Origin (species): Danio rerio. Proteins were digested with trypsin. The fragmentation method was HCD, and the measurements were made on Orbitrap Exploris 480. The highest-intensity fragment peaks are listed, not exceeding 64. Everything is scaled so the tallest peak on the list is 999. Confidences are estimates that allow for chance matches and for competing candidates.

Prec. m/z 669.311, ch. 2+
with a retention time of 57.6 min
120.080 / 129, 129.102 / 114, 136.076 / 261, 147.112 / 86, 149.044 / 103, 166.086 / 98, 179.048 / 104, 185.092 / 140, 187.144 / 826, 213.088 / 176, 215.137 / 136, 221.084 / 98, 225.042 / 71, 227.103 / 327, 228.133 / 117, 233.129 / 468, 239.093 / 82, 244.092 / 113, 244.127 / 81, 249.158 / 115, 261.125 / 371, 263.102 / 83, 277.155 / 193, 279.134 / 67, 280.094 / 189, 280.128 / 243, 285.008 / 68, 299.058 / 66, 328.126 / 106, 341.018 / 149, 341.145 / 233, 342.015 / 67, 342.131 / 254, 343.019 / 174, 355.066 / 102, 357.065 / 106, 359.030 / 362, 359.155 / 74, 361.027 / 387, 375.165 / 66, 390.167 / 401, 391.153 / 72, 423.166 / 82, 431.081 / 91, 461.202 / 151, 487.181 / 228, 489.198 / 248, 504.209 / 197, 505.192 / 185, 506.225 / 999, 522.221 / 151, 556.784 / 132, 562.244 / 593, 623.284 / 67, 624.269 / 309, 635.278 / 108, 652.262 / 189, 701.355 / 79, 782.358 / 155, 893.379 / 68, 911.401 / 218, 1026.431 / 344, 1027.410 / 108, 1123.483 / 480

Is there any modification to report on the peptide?
No reportable modification.

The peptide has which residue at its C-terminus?
Lysine (K)

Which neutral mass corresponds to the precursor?
1336.607 Da, from (m/z − 1.00728) × 2.

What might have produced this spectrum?
TIPDEFTEEEK
Probability correct: 0.99

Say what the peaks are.
* 147.112 = y1
* 635.278 = y5
* 782.358 = y6
* 911.401 = y7
* 1026.431 = y8
* 1123.483 = y9
* 562.244 = y9++
* 215.137 = b2
* 129.102 = y1-H2O
* 893.379 = y7-H2O
* 187.144 = a2
* 342.131 = int(PDE)
* 489.198 = int(PDEF)
* 120.080 = imm(F)

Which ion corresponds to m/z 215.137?
That peak, m/z 215.137, is b2: the first 2 residues (TI), charge 1+.

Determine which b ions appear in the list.
b2.

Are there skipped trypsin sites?
None.